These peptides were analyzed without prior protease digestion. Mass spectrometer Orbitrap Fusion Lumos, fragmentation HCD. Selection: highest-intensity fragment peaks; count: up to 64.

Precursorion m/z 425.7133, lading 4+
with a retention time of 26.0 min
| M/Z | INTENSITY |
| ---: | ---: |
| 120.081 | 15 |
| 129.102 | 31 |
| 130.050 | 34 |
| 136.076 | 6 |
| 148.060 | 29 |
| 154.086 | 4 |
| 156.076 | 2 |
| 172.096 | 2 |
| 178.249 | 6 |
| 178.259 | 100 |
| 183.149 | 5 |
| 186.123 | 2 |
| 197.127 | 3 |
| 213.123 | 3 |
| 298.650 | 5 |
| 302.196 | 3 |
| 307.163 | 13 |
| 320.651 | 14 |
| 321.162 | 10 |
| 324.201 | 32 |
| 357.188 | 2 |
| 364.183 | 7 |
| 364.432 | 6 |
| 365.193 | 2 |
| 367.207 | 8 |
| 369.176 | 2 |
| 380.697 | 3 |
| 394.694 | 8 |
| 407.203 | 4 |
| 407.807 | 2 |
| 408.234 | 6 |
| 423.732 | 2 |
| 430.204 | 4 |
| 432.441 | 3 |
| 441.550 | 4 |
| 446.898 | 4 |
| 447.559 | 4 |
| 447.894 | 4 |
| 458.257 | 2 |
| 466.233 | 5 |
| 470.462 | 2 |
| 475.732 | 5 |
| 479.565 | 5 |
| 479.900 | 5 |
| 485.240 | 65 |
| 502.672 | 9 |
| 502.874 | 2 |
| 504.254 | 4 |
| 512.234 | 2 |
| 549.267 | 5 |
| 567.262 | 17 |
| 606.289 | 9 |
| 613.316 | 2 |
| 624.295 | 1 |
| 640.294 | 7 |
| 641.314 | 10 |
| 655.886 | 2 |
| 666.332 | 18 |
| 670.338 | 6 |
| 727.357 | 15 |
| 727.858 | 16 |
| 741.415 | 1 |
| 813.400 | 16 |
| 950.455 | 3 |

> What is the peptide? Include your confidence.
GGKNFHFVHRSADVE - 99%

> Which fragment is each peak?
y1 at 148.060 | b4 at 357.188 | b5 at 504.254 | b6 at 641.314 | b6^2+ at 321.162 | b7^2+ at 394.694 | b12^3+ at 446.898 | b13^2+ at 727.357 | b13^3+ at 485.240 | y1-H2O at 130.050 | a6 at 613.316 | int(RSAD) at 430.204 | Imm-F at 120.081 | b13^2+ 13C at 727.858

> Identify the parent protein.
Delta-1-pyrroline-5-carboxylate dehydrogenase, mitochondrial (ALDH4A1, P30038), residues 316 to 330.

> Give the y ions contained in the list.
y1.

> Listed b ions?
b4, b5, b6, b7, b12 and b13.